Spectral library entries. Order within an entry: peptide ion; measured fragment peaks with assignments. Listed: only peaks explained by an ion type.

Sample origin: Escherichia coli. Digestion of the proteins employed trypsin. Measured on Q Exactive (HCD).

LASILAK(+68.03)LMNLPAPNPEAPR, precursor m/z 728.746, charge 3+
104.053   6 "M immonium"
141.102   11 "internal PA-28"
157.134   11 "a2"
169.097   9 "internal PA"
173.129   6 "internal SI-28"
175.119   3 "y1"
184.108   6 "internal PN-28"
185.128   13 "b2"
200.139   6 "internal NL-28"
201.124   3 "internal SI"
212.103   27 "internal PN"
228.135   3 "internal NL"
245.132   3 "internal LM"
246.090   8 "internal MN"
254.150   12 "b3-18"
255.146   4 "y2-17"
268.165   8 "internal AK(+68.03)"
272.162   11 "b3"
282.216   4 "internal K(+68.03)L-28"
285.155   6 "y5^2"
298.140   3 "internal PEA"
310.212   4 "internal K(+68.03)L"
343.209   14 "y3"
357.250   5 "a4"
359.175   9 "internal LMN"
367.234   11 "b4-18"
381.249   17 "internal LAK(+68.03)"
385.245   7 "b4"
390.703   23 "y7^2"
472.255   6 "y4"
474.748   5 "y9^2"
480.321   5 "b5-18"
494.336   5 "internal ILAK(+68.03)"
555.297   4 "internal K(+68.03)LMN"
569.303   41 "y5"
683.346   6 "y6"
747.475   7 "b7-18"
765.488   7 "b7"
780.400   52 "y7"
851.435   10 "y8"
860.565   3 "b8-18"
878.570   4 "b8"
948.490   100 "y9"
1061.575   3 "y10"
1175.616   5 "y11"
1236.740   4 "b11"
How sure: 98%